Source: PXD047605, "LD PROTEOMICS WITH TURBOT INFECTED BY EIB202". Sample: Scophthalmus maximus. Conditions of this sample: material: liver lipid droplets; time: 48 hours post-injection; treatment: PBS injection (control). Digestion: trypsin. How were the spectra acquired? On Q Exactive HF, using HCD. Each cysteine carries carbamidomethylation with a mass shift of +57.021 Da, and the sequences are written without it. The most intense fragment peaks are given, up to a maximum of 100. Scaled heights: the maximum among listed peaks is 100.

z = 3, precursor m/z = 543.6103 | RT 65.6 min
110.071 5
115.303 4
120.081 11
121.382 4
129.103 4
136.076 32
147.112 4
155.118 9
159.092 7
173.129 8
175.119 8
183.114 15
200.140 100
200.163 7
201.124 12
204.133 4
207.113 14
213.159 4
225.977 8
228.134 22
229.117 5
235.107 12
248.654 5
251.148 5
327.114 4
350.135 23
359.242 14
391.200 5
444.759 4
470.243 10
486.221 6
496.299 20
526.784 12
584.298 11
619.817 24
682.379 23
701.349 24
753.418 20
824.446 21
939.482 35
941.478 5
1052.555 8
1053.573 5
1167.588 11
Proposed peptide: NLYADIDAAWHALR
Probability: 99%
Elemental formula: C74H109N21O21; Calculated mass: 1627.8107 Da; Precursor mass error: -1.0 ppm; Share of listed intensity explained: 82%; Cleavages seen: 11 of 13; Measured neutral mass: 1627.809 Da
Explained peaks: 110.071 is imm. H, 136.076 is imm. Y, 159.092 is imm. W, 175.119 is y1, 200.140 is a2, 201.124 is int. DI-CO, 207.113 is int. YA-CO, 228.134 is b2, 229.117 is int. DI, 235.107 is int. YA, 248.654 is y4²⁺, 350.135 is int. YAD, 359.242 is y3, 391.200 is b3, 470.243 is y8²⁺, 496.299 is y4, 526.784 is y9²⁺, 584.298 is y10²⁺, 619.817 is y11²⁺, 682.379 is y5, 701.349 is y12²⁺, 753.418 is y6, 824.446 is y7, 939.482 is y8, 1052.555 is y9, 1167.588 is y10